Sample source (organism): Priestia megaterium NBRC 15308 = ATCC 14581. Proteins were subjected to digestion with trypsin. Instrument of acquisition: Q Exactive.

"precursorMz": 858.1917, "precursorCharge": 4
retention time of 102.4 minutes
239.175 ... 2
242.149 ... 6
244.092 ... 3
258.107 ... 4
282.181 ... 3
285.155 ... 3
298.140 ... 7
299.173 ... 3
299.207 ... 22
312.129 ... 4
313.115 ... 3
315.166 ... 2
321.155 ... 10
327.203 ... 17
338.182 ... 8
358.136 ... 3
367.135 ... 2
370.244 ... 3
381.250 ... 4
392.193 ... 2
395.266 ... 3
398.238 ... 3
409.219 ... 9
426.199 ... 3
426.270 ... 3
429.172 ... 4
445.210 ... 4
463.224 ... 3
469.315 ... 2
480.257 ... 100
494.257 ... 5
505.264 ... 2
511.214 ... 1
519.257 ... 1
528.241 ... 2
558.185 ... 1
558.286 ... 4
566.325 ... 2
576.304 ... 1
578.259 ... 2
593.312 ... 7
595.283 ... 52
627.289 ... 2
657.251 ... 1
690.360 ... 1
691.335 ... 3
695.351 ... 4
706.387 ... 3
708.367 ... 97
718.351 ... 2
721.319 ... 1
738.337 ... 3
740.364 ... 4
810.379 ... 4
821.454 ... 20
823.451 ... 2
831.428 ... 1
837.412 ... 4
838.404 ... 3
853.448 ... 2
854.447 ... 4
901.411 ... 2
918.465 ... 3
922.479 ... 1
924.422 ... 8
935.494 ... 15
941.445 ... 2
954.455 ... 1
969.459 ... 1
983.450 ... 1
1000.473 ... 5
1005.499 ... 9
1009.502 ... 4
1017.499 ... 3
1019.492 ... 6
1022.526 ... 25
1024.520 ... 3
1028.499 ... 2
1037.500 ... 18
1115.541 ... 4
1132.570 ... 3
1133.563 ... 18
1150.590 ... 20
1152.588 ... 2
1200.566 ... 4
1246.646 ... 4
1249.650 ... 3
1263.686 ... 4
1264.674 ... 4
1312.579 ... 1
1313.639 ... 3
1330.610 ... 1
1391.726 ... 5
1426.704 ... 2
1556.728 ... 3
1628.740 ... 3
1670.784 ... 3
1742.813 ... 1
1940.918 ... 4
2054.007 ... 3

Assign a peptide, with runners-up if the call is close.
VGGIVANNEYPAEFIHDNLLIQSNIIDAAYR, probability 99%

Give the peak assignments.
242.149 is int(IQ), 244.092 is int(NE), 258.107 is int(DAA), 285.155 is int(VAN), 298.140 is int(PAE), 299.207 is a4, 315.166 is int(SNI), 321.155 is y2-NH3, 327.203 is b4, 338.182 is y2, 358.136 is int(NNE), 367.135 is int(HDN), 392.193 is y3-NH3, 398.238 is int(IVAN), 409.219 is y3, 426.270 is b5, 429.172 is int(ANNE), 445.210 is int(PAEF), 463.224 is y4-NH3, 480.257 is y4, 578.259 is y5-NH3, 595.283 is y5, 690.360 is y6-H2O, 691.335 is y6-NH3, 695.351 is int(PAEFIH), 708.367 is y6, 821.454 is y7, 837.412 is b9-NH3, 918.465 is y8-NH3, 935.494 is y8, 1000.473 is b10-NH3, 1005.499 is y9-NH3, 1017.499 is b10, 1022.526 is y9, 1132.570 is y10-H2O, 1133.563 is y10-NH3, 1150.590 is y10, 1246.646 is y11-NH3, 1940.918 is b18, 2054.007 is b19